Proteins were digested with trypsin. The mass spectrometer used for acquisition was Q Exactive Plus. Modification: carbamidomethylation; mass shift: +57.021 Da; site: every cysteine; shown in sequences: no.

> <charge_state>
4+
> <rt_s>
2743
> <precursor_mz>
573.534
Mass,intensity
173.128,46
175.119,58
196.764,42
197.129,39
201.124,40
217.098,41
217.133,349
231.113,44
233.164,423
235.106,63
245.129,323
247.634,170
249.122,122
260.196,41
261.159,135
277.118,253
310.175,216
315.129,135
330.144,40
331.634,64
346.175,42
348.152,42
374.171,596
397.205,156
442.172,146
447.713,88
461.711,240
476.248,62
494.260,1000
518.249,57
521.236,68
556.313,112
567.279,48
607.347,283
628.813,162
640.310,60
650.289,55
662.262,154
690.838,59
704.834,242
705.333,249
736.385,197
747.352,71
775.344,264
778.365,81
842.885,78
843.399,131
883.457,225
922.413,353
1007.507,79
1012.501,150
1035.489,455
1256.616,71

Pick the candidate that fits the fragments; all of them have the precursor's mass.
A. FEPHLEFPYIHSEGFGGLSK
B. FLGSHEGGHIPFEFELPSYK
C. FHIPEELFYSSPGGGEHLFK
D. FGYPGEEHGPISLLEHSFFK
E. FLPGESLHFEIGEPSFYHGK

B

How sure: 0.99
Fragment ions:
217.13,internal PF-CO
233.16,a2
245.13,internal PF
247.63,y4++
249.12,internal FE-CO
261.16,b2
277.12,internal FE
310.18,y2
330.14,internal PSY-H2O
348.15,internal PSY
374.17,internal PFE
397.21,y3
461.71,b9++
476.25,y4-H2O
494.26,y4
518.25,b10++
521.24,internal PFEF
607.35,y5
628.81,y10++
640.31,b12++
704.83,b13++
705.33,b13++ isotope
736.39,y6
778.37,b14++
842.89,b15++
883.46,y7
922.41,b9
1007.51,a10
1012.50,y8
1035.49,b10
1256.62,y10